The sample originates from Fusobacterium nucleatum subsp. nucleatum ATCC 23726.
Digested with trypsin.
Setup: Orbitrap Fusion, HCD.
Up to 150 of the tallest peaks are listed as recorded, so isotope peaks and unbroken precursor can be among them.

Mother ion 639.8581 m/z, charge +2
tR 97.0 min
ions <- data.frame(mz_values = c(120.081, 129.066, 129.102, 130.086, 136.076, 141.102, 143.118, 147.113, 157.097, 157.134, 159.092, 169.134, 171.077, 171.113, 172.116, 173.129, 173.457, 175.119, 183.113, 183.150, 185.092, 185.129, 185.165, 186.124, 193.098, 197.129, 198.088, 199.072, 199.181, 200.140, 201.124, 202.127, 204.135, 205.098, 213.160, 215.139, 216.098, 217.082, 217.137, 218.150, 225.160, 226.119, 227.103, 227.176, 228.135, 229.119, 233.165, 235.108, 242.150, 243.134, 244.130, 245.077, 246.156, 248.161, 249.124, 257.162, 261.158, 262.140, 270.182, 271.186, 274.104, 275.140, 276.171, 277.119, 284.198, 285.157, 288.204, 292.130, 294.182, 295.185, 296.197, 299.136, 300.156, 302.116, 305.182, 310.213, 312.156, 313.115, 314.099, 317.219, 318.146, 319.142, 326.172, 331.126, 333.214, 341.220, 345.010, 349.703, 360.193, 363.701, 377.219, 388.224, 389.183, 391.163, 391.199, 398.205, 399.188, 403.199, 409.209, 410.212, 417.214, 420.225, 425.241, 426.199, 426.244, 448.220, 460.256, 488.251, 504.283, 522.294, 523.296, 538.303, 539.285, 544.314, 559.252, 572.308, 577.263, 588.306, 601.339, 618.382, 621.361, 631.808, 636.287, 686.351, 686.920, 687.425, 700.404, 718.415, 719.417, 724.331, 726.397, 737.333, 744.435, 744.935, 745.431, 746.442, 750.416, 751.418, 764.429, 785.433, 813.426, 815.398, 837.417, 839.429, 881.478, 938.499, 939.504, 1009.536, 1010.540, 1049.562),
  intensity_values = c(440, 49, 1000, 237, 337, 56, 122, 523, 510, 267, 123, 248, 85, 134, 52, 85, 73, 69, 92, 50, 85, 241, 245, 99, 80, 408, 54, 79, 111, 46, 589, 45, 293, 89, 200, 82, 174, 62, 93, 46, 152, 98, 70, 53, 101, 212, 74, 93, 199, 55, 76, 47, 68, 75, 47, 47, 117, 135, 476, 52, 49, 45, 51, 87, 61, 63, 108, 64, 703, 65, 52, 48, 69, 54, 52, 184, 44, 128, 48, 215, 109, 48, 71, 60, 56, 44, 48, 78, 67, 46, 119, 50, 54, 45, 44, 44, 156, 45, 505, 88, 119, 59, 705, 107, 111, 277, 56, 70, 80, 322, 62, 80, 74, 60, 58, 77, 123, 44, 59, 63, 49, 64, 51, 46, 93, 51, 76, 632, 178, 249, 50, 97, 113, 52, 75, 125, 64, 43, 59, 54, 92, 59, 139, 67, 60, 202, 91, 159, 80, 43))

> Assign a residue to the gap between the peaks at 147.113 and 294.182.
The residue mass of phenylalanine (F) is 147.068, which matches the gap of 147.069.

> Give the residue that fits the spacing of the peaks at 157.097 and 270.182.
Peak-to-peak difference 113.085; matches leucine or isoleucine (L/I), residue mass 113.084.

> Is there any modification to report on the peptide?
Affirmative: deamidation on N10.

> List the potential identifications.
1) GVLAGYPVIN[Deamidated]FK (confidence 0.99)

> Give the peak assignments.
* 120.081 = F immonium
* 129.102 = a2
* 130.086 = y1-NH3
* 136.076 = Y immonium
* 147.113 = y1
* 157.097 = b2
* 242.150 = LAG internal
* 270.182 = b3
* 271.186 = b3 isotope
* 276.171 = y2-H2O
* 284.198 = VLA internal
* 292.130 = AGY internal
* 294.182 = y2
* 295.185 = y2 isotope
* 310.213 = PVI internal
* 318.146 = GYP internal
* 341.220 = b4
* 360.193 = YPV internal
* 389.183 = AGYP internal
* 391.199 = y3-H2O
* 409.209 = y3
* 410.212 = y3 isotope
* 417.214 = GYPV internal
* 425.241 = PVIN[Deamidated] internal
* 426.244 = PVIN[Deamidated] internal isotope
* 504.283 = y4-H2O
* 522.294 = y4
* 523.296 = y4 isotope
* 572.308 = PVIN[Deamidated]F internal
* 621.361 = y5
* 718.415 = y6
* 719.417 = y6 isotope
* 881.478 = y7
* 938.499 = y8
* 939.504 = y8 isotope
* 1009.536 = y9
* 1010.540 = y9 isotope